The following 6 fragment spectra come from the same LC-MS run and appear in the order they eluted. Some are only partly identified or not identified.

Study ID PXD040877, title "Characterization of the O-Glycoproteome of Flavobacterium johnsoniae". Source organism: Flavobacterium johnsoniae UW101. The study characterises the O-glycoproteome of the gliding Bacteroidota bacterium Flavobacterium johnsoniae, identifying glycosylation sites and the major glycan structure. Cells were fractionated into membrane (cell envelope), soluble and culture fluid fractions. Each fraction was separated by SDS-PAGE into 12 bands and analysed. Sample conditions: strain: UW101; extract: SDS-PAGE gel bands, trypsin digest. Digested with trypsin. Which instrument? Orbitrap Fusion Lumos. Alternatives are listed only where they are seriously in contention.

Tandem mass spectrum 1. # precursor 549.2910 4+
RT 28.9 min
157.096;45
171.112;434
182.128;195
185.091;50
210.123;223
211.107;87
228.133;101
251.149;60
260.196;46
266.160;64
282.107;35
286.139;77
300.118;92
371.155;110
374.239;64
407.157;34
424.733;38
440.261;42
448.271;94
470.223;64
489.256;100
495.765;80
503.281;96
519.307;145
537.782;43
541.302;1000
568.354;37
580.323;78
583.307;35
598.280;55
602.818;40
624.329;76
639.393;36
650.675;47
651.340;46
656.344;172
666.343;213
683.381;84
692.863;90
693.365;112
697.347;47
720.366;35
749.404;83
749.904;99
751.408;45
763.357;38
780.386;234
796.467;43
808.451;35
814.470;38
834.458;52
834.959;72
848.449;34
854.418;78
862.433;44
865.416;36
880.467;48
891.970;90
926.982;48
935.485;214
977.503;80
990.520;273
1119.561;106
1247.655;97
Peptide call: (ac)-GKPSDAVLHKEPLNYENIK [likely, 65%]; or GK(ac)PSDAVLHKEPLNYENIK [long shot, 10%]
Neutral mass: 2193.135 Da
Matched peaks for the leading candidate: 260.196 [y2], 374.239 [y3], 503.281 [y4], 666.343 [y5], 780.386 [y6], 990.520 [y8], 495.765 [y8++], 1119.561 [y9], 1247.655 [y10], 624.329 [y10++], 692.863 [y11++], 749.404 [y12++], 834.458 [y14++], 891.970 [y15++], 935.485 [y16++], 656.344 [y17+++], 228.133 [b2], 598.280 [b6], 697.347 [b7], 602.818 [b11++], 651.340 [b12++], 763.357 [y6-NH3], 210.123 [b2-H2O], 211.107 [b2-NH3], 157.096 [PS-CO internal], 171.112 [AV internal], 185.091 [PS internal], 251.149 [LH internal], 266.160 [HK internal], 282.107 [PSD-H2O internal], 286.139 [DAV internal], 300.118 [PSD internal], 371.155 [PSDA internal], 407.157 [NYE internal], 470.223 [PSDAV internal], 583.307 [PSDAVL internal], 693.365 [y11++ M+1], 749.904 [y12++ M+1], 834.959 [y14++ M+1]

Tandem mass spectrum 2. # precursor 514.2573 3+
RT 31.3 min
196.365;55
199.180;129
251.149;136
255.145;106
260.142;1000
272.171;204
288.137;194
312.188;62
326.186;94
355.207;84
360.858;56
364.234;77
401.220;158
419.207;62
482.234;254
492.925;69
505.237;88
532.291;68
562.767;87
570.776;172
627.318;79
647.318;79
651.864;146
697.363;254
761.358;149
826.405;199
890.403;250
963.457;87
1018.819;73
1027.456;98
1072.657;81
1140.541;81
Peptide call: (carb)-MLILHENDLM(ox)PR [likely, 80%]
Neutral mass: 1539.750 Da
Matched peaks: 272.171 [y2], 419.207 [y3], 532.291 [y4], 647.318 [y5], 761.358 [y6], 890.403 [y7], 1027.456 [y8], 1140.541 [y9], 570.776 [y9++], 627.318 [y10++], 288.137 [b2], 401.220 [b3], 326.186 [b5++], 505.237 [b8++], 255.145 [y2-NH3], 355.207 [y3-CH4SO], 697.363 [y6-CH4SO], 826.405 [y7-CH4SO], 963.457 [y8-CH4SO], 260.142 [a2], 492.925 [precursor-CH4SO+++], 251.149 [LH internal], 364.234 [ILH internal]

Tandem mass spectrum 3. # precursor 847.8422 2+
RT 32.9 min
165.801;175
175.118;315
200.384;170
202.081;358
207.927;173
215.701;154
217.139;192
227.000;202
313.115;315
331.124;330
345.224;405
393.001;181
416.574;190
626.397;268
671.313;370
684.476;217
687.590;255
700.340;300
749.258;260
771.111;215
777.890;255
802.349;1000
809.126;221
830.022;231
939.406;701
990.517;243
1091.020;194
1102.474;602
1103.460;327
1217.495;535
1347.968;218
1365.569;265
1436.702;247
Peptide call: NSEFDYHMND(-h2o)DLGR [toss-up, 45%]; or NSEFDYHMNDD(-h2o)LGR [toss-up, 45%]
Neutral mass: 1693.670 Da
Matched peaks for the leading candidate: 175.118 [y1], 345.224 [y3], 671.313 [y6], 802.349 [y7], 939.406 [y8], 1102.474 [y9], 1217.495 [y10], 202.081 [b2], 331.124 [b3], 313.115 [b3-H2O]

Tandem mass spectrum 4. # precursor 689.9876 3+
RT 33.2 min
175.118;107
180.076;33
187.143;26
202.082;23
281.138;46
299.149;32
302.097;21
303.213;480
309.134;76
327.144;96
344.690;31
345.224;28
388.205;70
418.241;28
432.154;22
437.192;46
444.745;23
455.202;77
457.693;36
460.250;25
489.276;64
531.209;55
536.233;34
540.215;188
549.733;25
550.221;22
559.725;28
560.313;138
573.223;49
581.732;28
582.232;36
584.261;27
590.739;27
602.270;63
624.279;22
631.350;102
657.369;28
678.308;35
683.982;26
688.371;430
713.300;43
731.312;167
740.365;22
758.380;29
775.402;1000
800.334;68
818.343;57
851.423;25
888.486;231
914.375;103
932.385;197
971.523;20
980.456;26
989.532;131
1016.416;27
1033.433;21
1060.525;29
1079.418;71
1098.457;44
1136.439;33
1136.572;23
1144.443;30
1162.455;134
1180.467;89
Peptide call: (ac)-HFQFESNM(ox)TLSGAAADKR [very likely, 90%]
Bonds covered: 17 of 17
Neutral mass: 2066.941 Da
Matched peaks: 175.118 [y1], 303.213 [y2], 418.241 [y3], 489.276 [y4], 560.313 [y5], 631.350 [y6], 688.371 [y7], 344.690 [y7++], 775.402 [y8], 388.205 [y8++], 888.486 [y9], 444.745 [y9++], 989.532 [y10], 1136.572 [y11], 180.076 [b1], 327.144 [b2], 455.202 [b3], 602.270 [b4], 731.312 [b5], 818.343 [b6], 932.385 [b7], 1079.418 [b8], 540.215 [b8++], 1180.467 [b9], 590.739 [b9++], 758.380 [y8-NH3], 971.523 [y10-H2O], 309.134 [b2-H2O], 437.192 [b3-H2O], 584.261 [b4-H2O], 713.300 [b5-H2O], 800.334 [b6-H2O], 914.375 [b7-H2O], 457.693 [b7-H2O++], 531.209 [b8-H2O++], 1162.455 [b9-H2O], 581.732 [b9-H2O++], 299.149 [a2], 683.982 [precursor-H2O+++], 202.082 [SN internal], 582.232 [b9-H2O++ M+1]

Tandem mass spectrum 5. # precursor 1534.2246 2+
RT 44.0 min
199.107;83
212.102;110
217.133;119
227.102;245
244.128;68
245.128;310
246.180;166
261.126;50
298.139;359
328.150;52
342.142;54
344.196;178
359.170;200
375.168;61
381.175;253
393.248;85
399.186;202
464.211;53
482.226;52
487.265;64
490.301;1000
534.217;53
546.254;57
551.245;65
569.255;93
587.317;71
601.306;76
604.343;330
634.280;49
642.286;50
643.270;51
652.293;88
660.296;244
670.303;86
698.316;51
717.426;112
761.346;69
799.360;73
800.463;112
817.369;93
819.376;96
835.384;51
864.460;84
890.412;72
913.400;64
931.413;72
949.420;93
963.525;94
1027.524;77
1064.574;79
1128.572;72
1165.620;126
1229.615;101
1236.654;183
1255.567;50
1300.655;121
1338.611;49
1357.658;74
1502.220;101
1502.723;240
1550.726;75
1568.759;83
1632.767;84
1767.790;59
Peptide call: TSTPEATFNPNFKNW(diox)ATTYM(ox)INPFVK [very likely, 85%]
Bonds covered: 13 of 25
Neutral mass: 3066.435 Da
Matched peaks: 246.180 [y2], 393.248 [y3], 490.301 [y4], 604.343 [y5], 717.426 [y6], 864.460 [y7], 1027.524 [y8], 1128.572 [y9], 1229.615 [y10], 1300.655 [y11], 1632.767 [y13], 835.384 [b8], 949.420 [b9], 1767.790 [b15], 587.317 [y5-NH3], 800.463 [y7-CH4SO], 963.525 [y8-CH4SO], 1064.574 [y9-CH4SO], 1165.620 [y10-CH4SO], 1236.654 [y11-CH4SO], 1568.759 [y13-CH4SO], 569.255 [b6-H2O], 670.303 [b7-H2O], 817.369 [b8-H2O], 931.413 [b9-H2O], 1502.220 [precursor-CH4SO++], 298.139 [PEA internal], 328.150 [TPE internal], 344.196 [PFV internal], 359.170 [FNP internal], 375.168 [M(ox)IN internal], 399.186 [TPEA internal], 487.265 [PNFK internal], 546.254 [PEATF internal], 601.306 [PNFKN internal], 660.296 [PEATFN internal], 819.376 [PNFKNW(diox) internal], 1502.723 [precursor-CH4SO++ M+1]

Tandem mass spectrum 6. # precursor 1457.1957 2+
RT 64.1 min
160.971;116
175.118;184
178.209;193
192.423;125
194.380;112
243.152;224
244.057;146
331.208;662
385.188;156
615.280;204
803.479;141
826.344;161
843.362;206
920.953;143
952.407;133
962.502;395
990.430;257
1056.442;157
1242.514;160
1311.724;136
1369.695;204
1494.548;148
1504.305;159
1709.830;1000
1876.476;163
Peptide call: (+26)-LMNTENNFTLPGADMYLGAQLFDGVR [toss-up, 40%]
Neutral mass: 2912.377 Da
Matched peaks: 175.118 [y1], 331.208 [y3], 962.502 [y9], 1369.695 [y12], 1709.830 [y16], 385.188 [b3], 615.280 [b5], 843.362 [b7], 990.430 [b8], 826.344 [b7-NH3], 243.152 [a2]